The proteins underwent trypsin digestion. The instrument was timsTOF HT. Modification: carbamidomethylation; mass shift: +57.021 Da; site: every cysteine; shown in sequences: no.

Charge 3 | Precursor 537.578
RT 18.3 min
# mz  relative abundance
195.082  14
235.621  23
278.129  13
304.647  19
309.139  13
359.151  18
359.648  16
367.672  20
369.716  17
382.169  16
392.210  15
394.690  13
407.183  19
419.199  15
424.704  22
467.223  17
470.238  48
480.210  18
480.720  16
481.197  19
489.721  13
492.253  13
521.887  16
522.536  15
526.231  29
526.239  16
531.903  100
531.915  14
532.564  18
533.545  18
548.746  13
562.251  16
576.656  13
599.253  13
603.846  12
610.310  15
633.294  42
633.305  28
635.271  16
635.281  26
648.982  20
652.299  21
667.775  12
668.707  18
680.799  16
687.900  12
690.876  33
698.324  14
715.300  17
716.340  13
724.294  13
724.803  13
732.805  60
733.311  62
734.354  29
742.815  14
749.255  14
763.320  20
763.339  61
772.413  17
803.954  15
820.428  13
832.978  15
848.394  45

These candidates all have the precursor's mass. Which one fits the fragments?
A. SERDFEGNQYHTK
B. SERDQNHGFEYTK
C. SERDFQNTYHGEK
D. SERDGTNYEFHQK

The answer is C.

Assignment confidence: confident
Ion assignments: 235.62 is y4 2+, 309.14 is b5-H2O 2+, 367.67 is y6 2+, 382.17 is b6 2+, 424.70 is y7 2+, 470.24 is y4, 480.21 is y8-NH3 2+, 480.72 is b8-H2O 2+, 481.20 is b8-NH3 2+, 489.72 is b8 2+, 531.90 is precursor-NH3 3+, 562.25 is y9 2+, 633.29 is y5, 635.28 is b5, 716.34 is y6-H2O, 724.29 is b12-NH3 2+, 732.81 is b12 2+, 733.31 is b12 2+ isotope, 734.35 is y6, 763.34 is b6, 848.39 is y7